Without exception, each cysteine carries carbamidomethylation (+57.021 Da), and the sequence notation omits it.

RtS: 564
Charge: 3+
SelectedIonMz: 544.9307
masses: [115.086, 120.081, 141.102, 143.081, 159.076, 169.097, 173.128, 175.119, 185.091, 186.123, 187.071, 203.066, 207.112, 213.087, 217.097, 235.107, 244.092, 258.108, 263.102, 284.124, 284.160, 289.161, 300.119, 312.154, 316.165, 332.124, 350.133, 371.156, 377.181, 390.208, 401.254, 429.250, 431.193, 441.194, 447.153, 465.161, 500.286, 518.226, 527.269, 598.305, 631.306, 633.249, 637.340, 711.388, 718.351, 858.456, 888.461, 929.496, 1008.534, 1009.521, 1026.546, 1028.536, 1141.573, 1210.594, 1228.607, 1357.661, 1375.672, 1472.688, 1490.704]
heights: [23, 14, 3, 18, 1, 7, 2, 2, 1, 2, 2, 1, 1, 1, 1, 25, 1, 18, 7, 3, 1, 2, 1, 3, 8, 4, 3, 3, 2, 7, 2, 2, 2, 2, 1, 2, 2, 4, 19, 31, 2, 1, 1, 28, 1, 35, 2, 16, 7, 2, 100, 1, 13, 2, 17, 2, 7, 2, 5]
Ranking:
  AADFSDPAFLAHTNR 0.99
PTMs: none; Molecular formula: C72H105N21O23; Monoisotopic mass: 1631.7692 Da; Mass error: +0.6 ppm; Intensity explained: 95%; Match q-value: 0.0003; Observed mass: 1631.770 Da; Stretches of unproven order: none
Annotation: 175.12: y1 +R, 289.16: y2 +N, 390.21: y3 +T, 527.27: y4 +H, 598.31: y5 +A, 711.39: y6 +L, 858.46: y7 +F, 929.50: y8 +A, 1026.55: y9 +P, 1141.57: y10 +D, 1228.61: y11 +S, 1375.67: y12 +F, 1490.70: y13 +D, 143.08: b2 +AA, 258.11: b3 +D, 1008.53: y9-H2O, 1009.52: y9-NH3, 1210.59: y11-H2O, 1357.66: y12-H2O, 1472.69: y13-H2O, 115.09: a2, 141.10: int. PA-CO, 159.08: int. AD-CO, 169.10: int. PA, 185.09: int. DP-CO, 187.07: int. AD, 203.07: int. SD, 207.11: int. FS-CO, 213.09: int. DP, 217.10: int. FS-H2O, 235.11: int. FS, 263.10: int. DF, 284.12: int. DPA, 300.12: int. SDP, 316.17: int. PAF, 332.12: int. DFS-H2O, 350.13: int. DFS, 371.16: int. SDPA, 429.25: int. PAFL, 431.19: int. DPAF, 465.16: int. DFSD, 500.29: int. PAFLA, 637.34: int. PAFLAH, 120.08: immonium F

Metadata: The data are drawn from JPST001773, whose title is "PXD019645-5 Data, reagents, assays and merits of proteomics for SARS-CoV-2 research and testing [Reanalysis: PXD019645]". Protein cleavage by trypsin. Instrument | Orbitrap Fusion Lumos.